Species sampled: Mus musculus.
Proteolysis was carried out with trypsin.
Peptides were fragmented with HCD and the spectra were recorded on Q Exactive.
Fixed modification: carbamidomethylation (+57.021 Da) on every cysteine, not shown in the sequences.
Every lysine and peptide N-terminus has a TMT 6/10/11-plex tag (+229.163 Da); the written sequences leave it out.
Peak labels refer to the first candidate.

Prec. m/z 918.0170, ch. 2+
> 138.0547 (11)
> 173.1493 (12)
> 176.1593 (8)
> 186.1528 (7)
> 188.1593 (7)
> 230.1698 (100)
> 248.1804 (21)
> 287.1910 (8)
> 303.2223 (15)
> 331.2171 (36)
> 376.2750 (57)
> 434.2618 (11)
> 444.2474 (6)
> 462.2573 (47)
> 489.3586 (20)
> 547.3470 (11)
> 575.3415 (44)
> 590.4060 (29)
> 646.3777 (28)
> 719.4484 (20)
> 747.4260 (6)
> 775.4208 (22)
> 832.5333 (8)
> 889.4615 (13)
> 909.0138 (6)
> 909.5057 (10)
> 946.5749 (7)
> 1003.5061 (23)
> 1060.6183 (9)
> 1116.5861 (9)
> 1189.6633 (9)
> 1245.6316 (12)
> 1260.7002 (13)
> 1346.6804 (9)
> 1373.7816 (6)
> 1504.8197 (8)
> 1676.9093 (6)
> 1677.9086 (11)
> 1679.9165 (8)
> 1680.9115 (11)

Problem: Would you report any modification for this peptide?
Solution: No, none to report.

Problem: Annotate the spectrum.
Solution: 230.1698 (cleaved tag) | 303.2223 (a1) | 331.2171 (b1) | 376.2750 (y1) | 434.2618 (a2) | 444.2474 (b2-H2O) | 462.2573 (b2) | 489.3586 (y2) | 547.3470 (a3) | 575.3415 (b3) | 590.4060 (y3) | 646.3777 (b4) | 719.4484 (y4) | 747.4260 (a5) | 775.4208 (b5) | 832.5333 (y5) | 889.4615 (b6) | 909.0138 (precursor-H2O++) | 909.5057 (precursor-NH3++) | 946.5749 (y6) | 1003.5061 (b7) | 1060.6183 (y7) | 1116.5861 (b8) | 1189.6633 (y8) | 1245.6316 (b9) | 1260.7002 (y9) | 1346.6804 (b10) | 1373.7816 (y10) | 1504.8197 (y11)

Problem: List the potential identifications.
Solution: TMLAENNLETLK
Probability: 0.99

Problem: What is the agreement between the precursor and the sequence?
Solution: Against the calculated m/z of 918.0211, the error is -4.4 ppm.

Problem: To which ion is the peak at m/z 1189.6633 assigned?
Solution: m/z: 1189.6633 | Ion: y8 | Description: the last 8 residues (ENNLETLK), charge 1+